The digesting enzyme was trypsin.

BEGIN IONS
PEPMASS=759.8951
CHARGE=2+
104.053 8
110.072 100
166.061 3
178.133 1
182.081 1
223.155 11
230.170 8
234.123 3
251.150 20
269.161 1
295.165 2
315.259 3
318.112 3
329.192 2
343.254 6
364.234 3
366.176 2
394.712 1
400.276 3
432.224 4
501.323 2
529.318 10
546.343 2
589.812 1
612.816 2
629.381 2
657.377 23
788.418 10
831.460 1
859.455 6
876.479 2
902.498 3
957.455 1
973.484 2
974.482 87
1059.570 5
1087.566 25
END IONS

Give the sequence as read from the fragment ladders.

With a charge of 2+, the precursor at m/z 759.8951 amounts to 1517.776 Da as a neutral molecule.

y series, C-terminal end first, starting from the mass of water plus a proton (19.018):
y1 182.081: +163.063 = Y
y2 295.165: +113.084 = L/I
y3 432.224: +137.059 = H
The whole peptide (MH+) lies 1086.56 above the last y ion, matching a gap, not read here

b ladder from the N-terminus, baseline proton = 1.007:
b1 343.254: +342.247 = L/I with the terminal +229.16
b2 400.276: +57.022 = G
b3 529.318: +129.042 = E
b4 657.377: +128.059 = Q
b5 788.418: +131.041 = M
b6 859.455: +71.037 = A
b7 974.482: +115.027 = D
b8 1087.566: +113.084 = L/I
MH+ - H2O - last b ion: 413.21 = a gap, not read here

Calculated mass 1517.775 Da; matched peptide (tmt)-LGEQMADLHLY. The steps do not tell L from I, so the letters chosen there are not shown by the ladders.

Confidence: 99%
Annotation:
| m/z | ion |
|---|---|
| 182.081 | y1 |
| 295.165 | y2 |
| 432.224 | y3 |
| 343.254 | b1 |
| 400.276 | b2 |
| 529.318 | b3 |
| 657.377 | b4 |
| 788.418 | b5 |
| 859.455 | b6 |
| 974.482 | b7 |
| 1087.566 | b8 |
| 612.816 | b9++ |
| 957.455 | b7-NH3 |
| 315.259 | a1 |
| 501.323 | a3 |
| 629.381 | a4 |
| 831.460 | a6 |
| 1059.570 | a8 |
| 223.155 | internal LH-CO |
| 251.150 | internal LH |
| 318.112 | internal MAD |
| 364.234 | internal LHL |
| 366.176 | internal DLH |
| 104.053 | immonium M |
| 110.072 | immonium H |
| 230.170 | whole tag |